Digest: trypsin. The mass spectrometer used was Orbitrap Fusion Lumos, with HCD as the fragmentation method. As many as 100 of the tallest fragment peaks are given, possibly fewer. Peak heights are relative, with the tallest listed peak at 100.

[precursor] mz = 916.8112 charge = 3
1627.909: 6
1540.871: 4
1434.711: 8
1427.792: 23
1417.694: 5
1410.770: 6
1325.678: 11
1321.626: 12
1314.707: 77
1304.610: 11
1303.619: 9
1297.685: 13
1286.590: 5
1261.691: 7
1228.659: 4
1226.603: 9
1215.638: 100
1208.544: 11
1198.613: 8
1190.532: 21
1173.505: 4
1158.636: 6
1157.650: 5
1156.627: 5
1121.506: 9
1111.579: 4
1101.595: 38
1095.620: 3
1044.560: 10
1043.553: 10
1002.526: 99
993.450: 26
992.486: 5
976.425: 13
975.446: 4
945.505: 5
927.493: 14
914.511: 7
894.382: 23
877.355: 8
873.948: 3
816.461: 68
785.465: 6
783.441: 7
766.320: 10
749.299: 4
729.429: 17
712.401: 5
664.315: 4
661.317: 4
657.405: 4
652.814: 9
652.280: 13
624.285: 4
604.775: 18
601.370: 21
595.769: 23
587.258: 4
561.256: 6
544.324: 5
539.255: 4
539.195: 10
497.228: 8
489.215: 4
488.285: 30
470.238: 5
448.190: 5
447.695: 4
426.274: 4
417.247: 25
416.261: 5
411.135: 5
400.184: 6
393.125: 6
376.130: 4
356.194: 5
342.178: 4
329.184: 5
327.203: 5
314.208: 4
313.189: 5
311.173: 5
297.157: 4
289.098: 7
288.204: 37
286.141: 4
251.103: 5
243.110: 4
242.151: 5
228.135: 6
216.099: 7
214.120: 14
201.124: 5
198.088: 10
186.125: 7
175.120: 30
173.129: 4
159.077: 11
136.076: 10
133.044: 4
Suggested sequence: YSC(cam)QLNQVQSLIVNVE(cam)SQLAEIR - likely
Observed mass: 2747.412 Da
Annotated peaks: 1215.638 y10, 1002.526 y8, 1314.707 y11, 816.461 y7, 1101.595 y9, 288.204 y2, 488.285 y4, 175.120 y1, 993.450 b8, 417.247 y3, 1427.792 y12, 894.382 b7, 601.370 y5, 1190.532 b10-H2O, 729.429 y6, 214.120 int. VN, 976.425 b8-NH3, 1297.685 y11-NH3, 652.280 b5, 1321.626 b11, 1208.544 b10, 1304.610 b11-NH3, 198.088 int. QS-H2O, 539.195 b4, 766.320 b6, 136.076 imm. Y, 1303.619 b11-H2O, 1121.506 b9, 1198.613 y10-NH3, 1434.711 b12, 877.355 b7-NH3, 289.098 int. C(cam)Q, 216.099 int. QS, 186.125 int. VN-CO, 393.125 b3-H2O, 1627.909 y14, 400.184 int. NVE(cam), 228.135 int. LN, 1410.770 y12-NH3, 329.184 int. QSL, 313.189 int. VNV, 311.173 int. QSL-H2O, 327.203 int. IVN, 411.135 b3, 242.151 int. QL, 201.124 int. SL, 1417.694 b12-NH3, 470.238 int. NQVQ, 251.103 b2, 356.194 int. QLN, 712.401 y6-NH3, 243.110 int. NQ, 314.208 int. SLI, 376.130 int. SC(cam)Q, 342.178 int. NQV, 489.215 int. SC(cam)QL, 173.129 int. SL-CO, 133.044 imm. C(cam), 749.299 b6-NH3, 624.285 a5, 1540.871 y13, 975.446 b8-H2O, 426.274 int. IVNV, 286.141 int. VE(cam)